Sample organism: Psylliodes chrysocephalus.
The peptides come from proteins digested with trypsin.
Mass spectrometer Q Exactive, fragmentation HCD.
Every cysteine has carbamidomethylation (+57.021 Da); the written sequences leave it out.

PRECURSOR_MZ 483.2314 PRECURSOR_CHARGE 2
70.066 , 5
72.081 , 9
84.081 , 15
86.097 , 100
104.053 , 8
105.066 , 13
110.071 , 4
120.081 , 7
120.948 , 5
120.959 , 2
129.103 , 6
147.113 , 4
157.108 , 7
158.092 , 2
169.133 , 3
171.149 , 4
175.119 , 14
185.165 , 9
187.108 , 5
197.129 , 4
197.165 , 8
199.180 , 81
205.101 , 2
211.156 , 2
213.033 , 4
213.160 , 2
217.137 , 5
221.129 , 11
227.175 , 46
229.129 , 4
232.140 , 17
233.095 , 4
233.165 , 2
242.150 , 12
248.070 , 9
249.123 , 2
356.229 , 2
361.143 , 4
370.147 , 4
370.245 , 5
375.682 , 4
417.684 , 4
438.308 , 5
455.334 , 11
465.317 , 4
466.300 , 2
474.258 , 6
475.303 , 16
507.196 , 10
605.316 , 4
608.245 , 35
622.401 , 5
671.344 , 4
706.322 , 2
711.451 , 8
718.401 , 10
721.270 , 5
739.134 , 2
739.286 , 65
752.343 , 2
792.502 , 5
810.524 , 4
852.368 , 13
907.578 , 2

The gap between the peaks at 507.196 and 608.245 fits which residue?
The gap is 101.049, which matches threonine (T), residue mass 101.048.

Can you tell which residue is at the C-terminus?
Arginine [R].

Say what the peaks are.
y1 +R at 175.119; y2 +G at 232.140; y4 +CD at 507.196; y5 +T at 608.245; y6 +M at 739.286; y6++ at 370.147; y7 +L at 852.368; b2 +IL at 227.175; y1-H2O at 157.108; y1-NH3 at 158.092; y6-H2O at 721.270; y6-H2O++ at 361.143; y7-H2O++ at 417.684; a2 at 199.180; MT-CO internal at 205.101; MT internal at 233.095; immonium L/I at 86.097; immonium M at 104.053

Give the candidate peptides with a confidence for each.
ILMTCDGR
Probability: 0.99

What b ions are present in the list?
b2.

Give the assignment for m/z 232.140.
The ion y2 accounts for m/z 232.140: the last 2 residues (GR), charge 1+.

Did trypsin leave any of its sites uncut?
It has none.

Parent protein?
Obscurin (PSYICH_LOCUS8494, A0A9P0GFX6), residues 2787 to 2794.